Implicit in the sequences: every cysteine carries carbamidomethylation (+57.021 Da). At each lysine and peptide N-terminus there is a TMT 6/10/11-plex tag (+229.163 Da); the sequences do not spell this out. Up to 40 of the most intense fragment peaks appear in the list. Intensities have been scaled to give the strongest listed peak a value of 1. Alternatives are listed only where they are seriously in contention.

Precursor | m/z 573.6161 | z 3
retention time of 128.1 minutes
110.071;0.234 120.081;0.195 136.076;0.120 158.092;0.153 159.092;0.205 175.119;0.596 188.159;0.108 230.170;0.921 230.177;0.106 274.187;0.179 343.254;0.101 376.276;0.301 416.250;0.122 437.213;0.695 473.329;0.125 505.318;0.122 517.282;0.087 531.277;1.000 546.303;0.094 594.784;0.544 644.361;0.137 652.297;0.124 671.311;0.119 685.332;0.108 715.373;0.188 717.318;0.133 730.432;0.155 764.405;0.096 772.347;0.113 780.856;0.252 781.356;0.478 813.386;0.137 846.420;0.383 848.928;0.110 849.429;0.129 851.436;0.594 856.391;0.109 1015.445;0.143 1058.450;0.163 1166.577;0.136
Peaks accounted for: 175.12 = y1 +R; 764.41 = y6; 851.44 = y7 +S; 594.78 = y10++ +ISD[+21.9819]; 652.30 = y11++ +D; 416.25 = b1 +W; 531.28 = b2 +D; 644.36 = b3 +I; 158.09 = y1-NH3; 1058.45 = y9-NH3; 120.08 = immonium F; 159.09 = immonium W; 230.17 = intact tag
Best candidate: WDISDSSVQQFR + a sodium ion in place of a proton (+21.982 Da) (site open)
Confidence: 0.90

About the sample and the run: Organism(s): Sus scrofa domesticus. The sample: material: lung tissue; tmt mix: control and hydrogen sulfide inhalation lung samples; fraction: fraction 4. The digestion used trypsin. These are HCD spectra acquired on Orbitrap Fusion Lumos.